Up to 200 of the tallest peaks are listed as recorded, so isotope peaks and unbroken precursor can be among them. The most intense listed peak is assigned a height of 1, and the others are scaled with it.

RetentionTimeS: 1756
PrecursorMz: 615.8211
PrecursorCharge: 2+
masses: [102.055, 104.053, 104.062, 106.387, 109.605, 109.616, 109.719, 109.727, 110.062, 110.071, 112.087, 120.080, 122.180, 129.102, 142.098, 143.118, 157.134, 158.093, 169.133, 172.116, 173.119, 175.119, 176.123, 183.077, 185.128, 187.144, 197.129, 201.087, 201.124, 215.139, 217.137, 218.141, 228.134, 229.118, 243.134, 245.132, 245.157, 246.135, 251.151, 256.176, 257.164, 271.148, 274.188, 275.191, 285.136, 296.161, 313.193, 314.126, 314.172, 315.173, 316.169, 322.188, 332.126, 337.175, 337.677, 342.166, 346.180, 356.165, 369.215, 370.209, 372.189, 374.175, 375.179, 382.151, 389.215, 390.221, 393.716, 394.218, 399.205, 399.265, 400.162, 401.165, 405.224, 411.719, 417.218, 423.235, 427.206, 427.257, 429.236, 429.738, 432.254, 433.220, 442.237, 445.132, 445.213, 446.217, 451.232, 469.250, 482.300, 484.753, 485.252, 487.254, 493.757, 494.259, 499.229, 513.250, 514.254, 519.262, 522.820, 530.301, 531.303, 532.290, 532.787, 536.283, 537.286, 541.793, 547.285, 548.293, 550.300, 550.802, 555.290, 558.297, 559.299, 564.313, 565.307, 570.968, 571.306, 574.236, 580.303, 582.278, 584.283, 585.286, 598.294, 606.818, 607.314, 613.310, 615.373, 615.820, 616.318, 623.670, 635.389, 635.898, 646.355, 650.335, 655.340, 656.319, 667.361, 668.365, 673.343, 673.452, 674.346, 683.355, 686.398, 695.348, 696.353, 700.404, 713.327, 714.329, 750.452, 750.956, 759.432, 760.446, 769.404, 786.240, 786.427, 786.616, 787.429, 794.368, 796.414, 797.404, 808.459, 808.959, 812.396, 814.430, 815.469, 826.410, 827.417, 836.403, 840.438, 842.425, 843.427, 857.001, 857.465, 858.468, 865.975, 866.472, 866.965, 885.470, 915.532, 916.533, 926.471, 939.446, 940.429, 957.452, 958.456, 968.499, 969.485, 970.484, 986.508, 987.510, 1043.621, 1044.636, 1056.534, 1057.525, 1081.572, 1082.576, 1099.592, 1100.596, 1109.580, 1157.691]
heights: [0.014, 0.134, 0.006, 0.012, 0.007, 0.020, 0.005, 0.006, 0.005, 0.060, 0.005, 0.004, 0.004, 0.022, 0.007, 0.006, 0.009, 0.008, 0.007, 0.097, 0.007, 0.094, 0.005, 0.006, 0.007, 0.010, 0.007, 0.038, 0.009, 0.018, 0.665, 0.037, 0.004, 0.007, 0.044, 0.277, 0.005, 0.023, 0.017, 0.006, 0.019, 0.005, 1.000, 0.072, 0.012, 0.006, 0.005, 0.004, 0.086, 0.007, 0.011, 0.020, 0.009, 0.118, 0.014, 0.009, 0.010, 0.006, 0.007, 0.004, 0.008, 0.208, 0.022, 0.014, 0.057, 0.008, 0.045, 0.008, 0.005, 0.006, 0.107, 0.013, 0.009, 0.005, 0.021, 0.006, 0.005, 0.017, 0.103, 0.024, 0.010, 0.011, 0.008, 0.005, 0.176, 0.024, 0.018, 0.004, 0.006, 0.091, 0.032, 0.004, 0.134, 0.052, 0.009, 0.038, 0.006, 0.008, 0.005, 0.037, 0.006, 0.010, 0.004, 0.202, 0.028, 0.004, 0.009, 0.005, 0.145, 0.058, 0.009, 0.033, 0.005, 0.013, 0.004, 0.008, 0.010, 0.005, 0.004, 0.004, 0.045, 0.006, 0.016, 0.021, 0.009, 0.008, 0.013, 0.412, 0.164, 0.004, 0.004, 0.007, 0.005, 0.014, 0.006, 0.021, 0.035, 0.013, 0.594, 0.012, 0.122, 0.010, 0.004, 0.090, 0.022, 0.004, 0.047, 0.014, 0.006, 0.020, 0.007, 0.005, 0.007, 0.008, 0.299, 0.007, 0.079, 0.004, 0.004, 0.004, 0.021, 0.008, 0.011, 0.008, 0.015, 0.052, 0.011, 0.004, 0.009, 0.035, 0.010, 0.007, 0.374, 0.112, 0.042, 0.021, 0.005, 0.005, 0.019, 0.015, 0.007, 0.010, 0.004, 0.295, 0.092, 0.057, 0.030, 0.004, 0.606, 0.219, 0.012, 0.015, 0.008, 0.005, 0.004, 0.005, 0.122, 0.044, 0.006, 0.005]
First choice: MLEALHFDVR 99%
Formula: C55H87N15O15S
Monoisotopic mass: 1229.6227 Da
Precursor mass error: +4.0 ppm
Matched intensity: 87%
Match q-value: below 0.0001
Source protein: Methenyltetrahydromethanopterin cyclohydrolase (mch, Q6LY02)
Location: 194-203
Species: Methanococcus maripaludis
Observed mass: 1229.628 Da
Order taken from the database: none
Identified fragments: 274.188 = y2; 217.137 = a2; 986.508 = y8; 673.343 = y5; 615.820 = prec^2+; 857.465 = y7; 786.427 = y6; 957.452 = b8; 245.132 = b2; 987.510 = y8 isotope; 374.175 = b3; 536.283 = y4; 445.213 = b4; 616.318 = prec^2+ isotope; 550.300 = y9^2+; 104.053 = imm. M; 493.757 = y8^2+; 674.346 = y5 isotope; 1099.592 = y9; 337.175 = y5^2+; 858.468 = y7 isotope; 400.162 = internal HFD; 429.236 = y7^2+; 175.119 = y1; 958.456 = b8 isotope; 484.753 = y8-H2O^2+; 314.172 = internal LEA; 787.429 = y6 isotope; 275.191 = y2 isotope; 110.071 = imm. H; 550.802 = y9^2+ isotope; 968.499 = y8-H2O; 389.215 = y3; 494.259 = y8^2+ isotope; 393.716 = y6^2+; 243.134 = internal LE; 1100.596 = y9 isotope; 513.250 = internal LHFD; 201.087 = internal EA; 218.141 = a2 isotope; 530.301 = a5; 842.425 = b7; 558.297 = b5; 485.252 = y8-H2O^2+ isotope; 969.485 = y8-NH3; 537.286 = y4 isotope; 429.738 = y7^2+ isotope; 446.217 = b4 isotope; 246.135 = b2 isotope; 375.179 = b3 isotope; 606.818 = prec-H2O^2+; 656.319 = y5-NH3; 417.218 = a4; 322.188 = internal ALH; 257.164 = y2-NH3; 215.139 = internal LE-CO; 451.232 = internal EALH; 251.151 = internal LH; 427.257 = internal LEAL; 102.055 = imm. E; 337.677 = y5^2+ isotope; 401.165 = internal HFD isotope; 285.136 = internal HF; 843.427 = b7 isotope; 939.446 = b8-H2O; 346.180 = a3; 840.438 = y7-NH3; 499.229 = internal HFDV; 607.314 = prec-H2O^2+ isotope; 157.134 = internal AL-CO; 814.430 = a7; 519.262 = y4-NH3; 394.218 = y6^2+ isotope; 390.221 = y3 isotope; 372.189 = y3-NH3; 158.093 = y1-NH3; 185.128 = internal AL; 315.173 = internal LEA isotope; 769.404 = y6-NH3; 514.254 = internal LHFD isotope; 256.176 = y2-H2O; 356.165 = b3-H2O; 531.303 = a5 isotope; 183.077 = internal EA-H2O; 296.161 = internal LEA-H2O; 112.087 = imm. R-NH3; 1082.576 = y9-H2O isotope; 559.299 = b5 isotope; 176.123 = y1 isotope; 427.206 = b4-H2O; 970.484 = y8-NH3 isotope; 120.080 = imm. F; 1081.572 = y9-H2O

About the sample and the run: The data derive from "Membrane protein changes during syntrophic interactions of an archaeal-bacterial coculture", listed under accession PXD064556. Organisms in this study: Nitratidesulfovibrio vulgaris str. Hildenborough and Methanococcus maripaludis S2. Conditions of this sample: treatment: monoculture; material: whole cells; medium: CCMA medium, anaerobic, 37 °C; time: stationary phase. The proteins had been digested by trypsin. Setup: Orbitrap Exploris 480, HCD.